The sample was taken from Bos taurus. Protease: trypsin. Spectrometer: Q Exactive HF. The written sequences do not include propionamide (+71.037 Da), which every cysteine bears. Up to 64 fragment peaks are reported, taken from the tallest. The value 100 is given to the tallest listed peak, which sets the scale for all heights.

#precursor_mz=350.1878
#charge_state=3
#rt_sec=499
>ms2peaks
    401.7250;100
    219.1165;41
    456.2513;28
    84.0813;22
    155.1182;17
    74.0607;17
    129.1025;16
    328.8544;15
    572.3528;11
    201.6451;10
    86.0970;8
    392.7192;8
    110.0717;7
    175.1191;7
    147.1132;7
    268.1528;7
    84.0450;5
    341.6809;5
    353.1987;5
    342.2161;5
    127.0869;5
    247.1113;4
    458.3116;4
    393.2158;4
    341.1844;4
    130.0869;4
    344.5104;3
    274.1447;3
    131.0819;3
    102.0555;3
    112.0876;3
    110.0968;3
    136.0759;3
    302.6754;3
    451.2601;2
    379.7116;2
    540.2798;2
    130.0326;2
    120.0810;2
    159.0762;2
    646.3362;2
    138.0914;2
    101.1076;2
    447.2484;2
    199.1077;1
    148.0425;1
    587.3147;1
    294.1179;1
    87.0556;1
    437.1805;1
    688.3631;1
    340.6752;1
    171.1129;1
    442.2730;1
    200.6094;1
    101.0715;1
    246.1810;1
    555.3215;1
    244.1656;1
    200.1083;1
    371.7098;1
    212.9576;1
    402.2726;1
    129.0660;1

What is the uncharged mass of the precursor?
The calculation (m/z − 1.00728) × 3 returns 1047.542 Da.

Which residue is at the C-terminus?
Residue: arginine (R).

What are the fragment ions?
175.12 y1; 201.65 y3²⁺; 302.68 y5²⁺; 353.20 y6²⁺; 401.73 y7²⁺; 268.15 y7³⁺; 451.26 y8²⁺; 247.11 b2; 587.31 y5-NH3; 688.36 y6-NH3; 392.72 y7-H2O²⁺; 393.22 y7-NH3²⁺; 219.12 a2; 328.85 precursor-CH4SO³⁺; 344.51 precursor-NH3³⁺; 171.11 PT-CO internal; 199.11 PT internal; 74.06 Imm-T; 84.08 Imm-K-NH3; 101.11 Imm-K; 112.09 Imm-R-NH3

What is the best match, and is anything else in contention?
M[+15.9949]VPTSDVKR
Reliability: confident